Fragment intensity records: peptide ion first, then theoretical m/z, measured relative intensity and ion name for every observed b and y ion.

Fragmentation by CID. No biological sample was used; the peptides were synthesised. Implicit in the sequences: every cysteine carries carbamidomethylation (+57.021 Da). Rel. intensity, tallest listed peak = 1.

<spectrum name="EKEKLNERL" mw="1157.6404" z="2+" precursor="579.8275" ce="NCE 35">
<mz_values>258.14 288.20 387.19 417.25 451.26 514.28 515.28 531.29 644.37 772.47 871.45 901.51</mz_values>
<intensity_values>0.067 0.133 0.133 0.067 0.067 1.000 0.733 0.400 0.533 0.400 0.067 0.467</intensity_values>
<ann>"b(2)" "y(2)" "b(3)" "y(3)" "y(7)(2+)" "b(8)(2+)" "b(4)" "y(4)" "y(5)" "y(6)" "b(7)" "y(7)"</ann>
</spectrum>

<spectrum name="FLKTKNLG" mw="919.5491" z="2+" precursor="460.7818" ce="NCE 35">
<mz_values>189.12 261.16 303.17 330.71 366.72 387.25 389.25 423.27 431.26 490.30 532.31 618.40 660.40 732.44 773.49</mz_values>
<intensity_values>0.060 0.250 0.030 0.340 0.050 0.170 0.060 0.390 0.080 0.060 0.450 0.080 1.000 0.060 0.060</intensity_values>
<ann>"y(2)" "b(2)" "y(3)" "y(6)(2+)" "b(6)(2+)" "y(7)(2+)" "b(3)" "b(7)(2+)" "y(4)" "b(4)" "y(5)" "b(5)" "y(6)" "b(6)" "y(7)"</ann>
</spectrum>

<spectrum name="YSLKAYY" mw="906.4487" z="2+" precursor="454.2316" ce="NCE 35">
<mz_values>182.08 251.10 329.18 345.14 363.69 364.19 372.70 416.18 492.28 544.28 563.32 657.36 726.38 744.39</mz_values>
<intensity_values>0.450 0.410 0.020 0.080 0.040 0.030 0.020 0.020 0.040 0.180 0.080 1.000 0.860 0.320</intensity_values>
<ann>"y(1)" "b(2)" "y(5)(2+)" "y(2)" "b(6)(2+)" "b(3)" "y(6)(2+)" "y(3)" "b(4)" "y(4)" "b(5)" "y(5)" "b(6)" "y(6)"</ann>
</spectrum>

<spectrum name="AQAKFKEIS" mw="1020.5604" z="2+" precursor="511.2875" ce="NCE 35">
<mz_values>200.10 219.13 271.14 337.70 348.18 376.22 399.24 402.22 411.74 458.77 476.27 546.30 623.34 674.40 751.43 803.44 822.47 916.53</mz_values>
<intensity_values>0.340 0.070 0.180 0.040 0.020 0.040 0.070 0.100 0.240 1.000 0.190 0.100 0.230 0.110 0.190 0.150 0.530 0.030</intensity_values>
<ann>"b(2)" "y(2)" "b(3)" "b(6)(2+)" "y(3)" "y(6)(2+)" "b(4)" "b(7)(2+)" "y(7)(2+)" "b(8)(2+)" "y(4)" "b(5)" "y(5)" "b(6)" "y(6)" "b(7)" "y(7)" "b(8)"</ann>
</spectrum>

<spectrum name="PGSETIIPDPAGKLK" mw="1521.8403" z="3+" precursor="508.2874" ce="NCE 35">
<mz_values>307.21 371.16 413.25 445.31 469.79 472.20 516.35 526.33 576.85 585.29 613.40 632.33 684.89 688.87 698.37 713.40 728.43 825.48 910.45</mz_values>
<intensity_values>0.380 0.070 1.000 0.050 0.150 0.050 0.040 0.010 0.040 0.530 0.450 0.010 0.090 0.010 0.460 0.120 0.070 0.630 0.130</intensity_values>
<ann>"y(6)(2+)" "b(4)" "y(8)(2+)" "y(4)" "y(9)(2+)" "b(5)" "y(5)" "y(10)(2+)" "y(11)(2+)" "b(6)" "y(6)" "b(13)(2+)" "y(13)(2+)" "b(14)(2+)" "b(7)" "y(14)(2+)" "y(7)" "y(8)" "b(9)"</ann>
</spectrum>

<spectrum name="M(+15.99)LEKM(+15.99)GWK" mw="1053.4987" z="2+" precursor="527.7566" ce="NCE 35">
<mz_values>259.64 261.13 333.19 390.21 397.70 454.70 518.26 537.25 665.34 722.32 794.39 907.47 908.40</mz_values>
<intensity_values>0.010 0.130 0.050 0.510 0.090 0.130 1.000 0.520 0.280 0.040 0.280 0.030 0.180</intensity_values>
<ann>"b(4)(2+)" "b(2)" "y(2)" "y(3)" "y(6)(2+)" "b(7)(2+)" "b(4)" "y(4)" "y(5)" "b(6)" "y(6)" "y(7)" "b(7)"</ann>
</spectrum>

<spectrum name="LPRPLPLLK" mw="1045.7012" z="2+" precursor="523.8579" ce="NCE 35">
<mz_values>211.14 232.65 260.20 289.19 292.21 337.72 340.74 367.25 373.28 394.26 418.79 450.81 464.30 467.32 470.33 577.38 674.43 680.47 787.52 836.57 900.60 933.62</mz_values>
<intensity_values>0.100 0.040 0.270 0.010 0.020 0.160 0.020 0.080 0.030 0.130 0.160 0.150 0.130 0.300 0.100 0.470 0.070 0.140 1.000 0.040 1.000 0.050</intensity_values>
<ann>"b(2)" "b(4)(2+)" "y(2)" "b(5)(2+)" "y(5)(2+)" "b(6)(2+)" "y(6)(2+)" "b(3)" "y(3)" "b(7)(2+)" "y(7)(2+)" "b(8)(2+)" "b(4)" "y(8)(2+)" "y(4)" "b(5)" "b(6)" "y(6)" "b(7)" "y(7)" "b(8)" "y(8)"</ann>
</spectrum>

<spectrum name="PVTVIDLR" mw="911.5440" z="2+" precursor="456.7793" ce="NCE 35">
<mz_values>175.12 197.13 288.20 298.18 358.72 397.24 403.23 408.25 510.33 516.31 615.38 625.36 716.43 815.50</mz_values>
<intensity_values>0.030 0.210 0.830 0.100 0.010 0.090 0.070 0.010 0.050 0.190 0.150 0.490 1.000 0.050</intensity_values>
<ann>"y(1)" "b(2)" "y(2)" "b(3)" "y(6)(2+)" "b(4)" "y(3)" "y(7)(2+)" "b(5)" "y(4)" "y(5)" "b(6)" "y(6)" "y(7)"</ann>
</spectrum>

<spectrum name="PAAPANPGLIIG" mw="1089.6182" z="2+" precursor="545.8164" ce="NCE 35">
<mz_values>189.12 240.13 302.21 408.22 472.31 522.27 569.37 683.41 789.43 851.50 902.51</mz_values>
<intensity_values>0.250 0.156 0.156 0.125 0.031 0.875 0.937 0.125 0.406 0.250 1.000</intensity_values>
<ann>"y(2)" "b(3)" "y(3)" "b(5)" "y(5)" "b(6)" "y(6)" "y(7)" "b(9)" "y(9)" "b(10)"</ann>
</spectrum>

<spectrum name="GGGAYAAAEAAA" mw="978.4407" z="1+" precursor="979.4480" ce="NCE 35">
<mz_values>432.21 477.21 503.25 548.25 574.28 619.28 748.33 819.36 890.40</mz_values>
<intensity_values>0.010 0.020 0.030 0.060 0.030 0.090 0.210 0.580 1.000</intensity_values>
<ann>"y(5)" "b(6)" "y(6)" "b(7)" "y(7)" "b(8)" "b(9)" "b(10)" "b(11)"</ann>
</spectrum>

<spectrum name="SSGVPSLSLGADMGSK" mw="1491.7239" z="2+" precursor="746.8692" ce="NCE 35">
<mz_values>232.09 331.16 422.21 537.23 581.79 608.27 628.33 631.33 659.84 665.29 715.36 778.38 828.45 865.41 885.47 978.49 1065.52 1071.53 1162.58 1202.57</mz_values>
<intensity_values>0.020 0.150 0.030 0.020 0.420 0.020 0.040 0.020 0.030 0.100 0.020 0.040 0.040 0.110 0.010 0.030 0.030 0.030 1.000 0.010</intensity_values>
<ann>"b(3)" "b(4)" "y(4)" "y(5)" "y(12)(2+)" "y(6)" "b(7)" "y(13)(2+)" "y(14)(2+)" "y(7)" "b(8)" "y(8)" "b(9)" "y(9)" "b(10)" "y(10)" "y(11)" "b(12)" "y(12)" "b(13)"</ann>
</spectrum>